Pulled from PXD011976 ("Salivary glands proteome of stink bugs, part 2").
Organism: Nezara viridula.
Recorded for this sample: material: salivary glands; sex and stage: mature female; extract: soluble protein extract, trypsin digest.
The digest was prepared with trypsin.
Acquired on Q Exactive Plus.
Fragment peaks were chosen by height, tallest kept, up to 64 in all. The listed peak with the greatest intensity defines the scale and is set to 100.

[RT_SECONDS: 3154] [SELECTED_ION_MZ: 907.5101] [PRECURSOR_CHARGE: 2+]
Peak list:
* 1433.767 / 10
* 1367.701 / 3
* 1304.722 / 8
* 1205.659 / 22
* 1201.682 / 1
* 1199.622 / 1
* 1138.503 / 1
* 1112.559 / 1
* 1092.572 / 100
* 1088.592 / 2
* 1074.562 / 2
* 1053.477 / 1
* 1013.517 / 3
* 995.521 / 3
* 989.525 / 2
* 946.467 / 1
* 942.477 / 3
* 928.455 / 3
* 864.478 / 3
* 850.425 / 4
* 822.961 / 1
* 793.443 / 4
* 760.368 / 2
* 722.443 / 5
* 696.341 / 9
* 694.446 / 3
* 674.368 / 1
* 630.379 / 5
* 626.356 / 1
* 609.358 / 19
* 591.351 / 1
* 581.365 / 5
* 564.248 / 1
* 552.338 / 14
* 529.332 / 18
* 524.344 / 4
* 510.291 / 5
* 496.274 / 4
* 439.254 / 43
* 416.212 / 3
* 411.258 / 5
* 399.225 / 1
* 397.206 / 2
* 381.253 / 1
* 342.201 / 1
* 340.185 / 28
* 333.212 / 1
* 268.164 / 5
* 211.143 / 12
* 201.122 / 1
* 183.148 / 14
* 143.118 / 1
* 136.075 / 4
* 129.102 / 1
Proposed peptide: GIPIEVIPMAYTPVSVK [firm]
Theoretical neutral mass: 1813.0059 Da; Precursor error: -0.2 ppm; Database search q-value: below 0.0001; Protein: ribose-5-phosphate isomerase (NEZAVI_LOCUS9913, A0A9P0MS82); Protein's organism: Nezara viridula; Measured neutral mass: 1813.006 Da
Assigned peaks: {"y3": 333.212, "y5": 529.332, "y6": 630.379, "y7": 793.443, "y8": 864.478, "y9": 995.521, "y10": 1092.572, "y11": 1205.659, "y12": 1304.722, "y13": 1433.767, "b3": 268.164, "b4": 381.253, "b5": 510.291, "b6": 609.358, "b7": 722.443, "y1-18": 129.102, "y10-18": 1074.562, "b6-18": 591.351, "a2": 143.118, "a6": 581.365, "a7": 694.446, "IP-28 internal": 183.148, "IP internal": 211.143, "PIE internal": 340.185, "IEV internal": 342.201, "PIEV internal": 439.254, "PIEVI internal": 552.338, "PMAYT internal": 564.248, "imm. Y": 136.075}